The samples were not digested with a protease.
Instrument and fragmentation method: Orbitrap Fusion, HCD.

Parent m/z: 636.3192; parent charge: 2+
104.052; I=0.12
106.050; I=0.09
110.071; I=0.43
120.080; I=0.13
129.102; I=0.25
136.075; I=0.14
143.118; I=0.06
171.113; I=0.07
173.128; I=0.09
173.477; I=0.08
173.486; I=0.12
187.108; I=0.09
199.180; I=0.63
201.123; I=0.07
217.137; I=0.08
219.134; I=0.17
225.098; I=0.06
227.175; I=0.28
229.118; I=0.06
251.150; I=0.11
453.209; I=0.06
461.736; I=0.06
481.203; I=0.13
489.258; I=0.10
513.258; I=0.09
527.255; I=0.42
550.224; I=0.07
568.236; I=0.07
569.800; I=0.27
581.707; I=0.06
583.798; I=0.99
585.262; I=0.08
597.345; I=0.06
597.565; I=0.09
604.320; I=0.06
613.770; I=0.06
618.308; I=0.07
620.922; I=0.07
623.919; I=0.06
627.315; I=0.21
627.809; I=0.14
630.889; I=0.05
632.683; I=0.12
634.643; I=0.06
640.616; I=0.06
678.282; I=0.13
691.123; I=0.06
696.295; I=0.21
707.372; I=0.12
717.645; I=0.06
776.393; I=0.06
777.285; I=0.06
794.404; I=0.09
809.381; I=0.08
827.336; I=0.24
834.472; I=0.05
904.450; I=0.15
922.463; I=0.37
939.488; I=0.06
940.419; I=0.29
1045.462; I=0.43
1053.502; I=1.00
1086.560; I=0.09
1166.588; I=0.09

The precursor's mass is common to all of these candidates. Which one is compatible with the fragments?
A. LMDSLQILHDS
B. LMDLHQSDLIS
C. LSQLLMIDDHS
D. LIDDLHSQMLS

D, i.e. LIDDLHSQMLS. Matched b and y ions per candidate: 3 for A, 7 for B, 4 for C and 12 for D.

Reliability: secure, 99%
Assignments: y1 (106.05), y2 (219.13), y9 (1045.46), b2 (227.18), b6 (707.37), b7 (794.40), b8 (922.46), b8 2+ (461.74), b9 (1053.50), b9 2+ (527.26), b10 (1166.59), b10 2+ (583.80), y2-H2O (201.12), b7-H2O (776.39), b8-H2O (904.45), a2 (199.18), p-H2O 2+ (627.32), p-NH3 2+ (627.81), int. HS (225.10), int. ID (229.12), int. LH (251.15), int. DLHS (453.21), int. DDLH (481.20), imm. M (104.05), imm. H (110.07)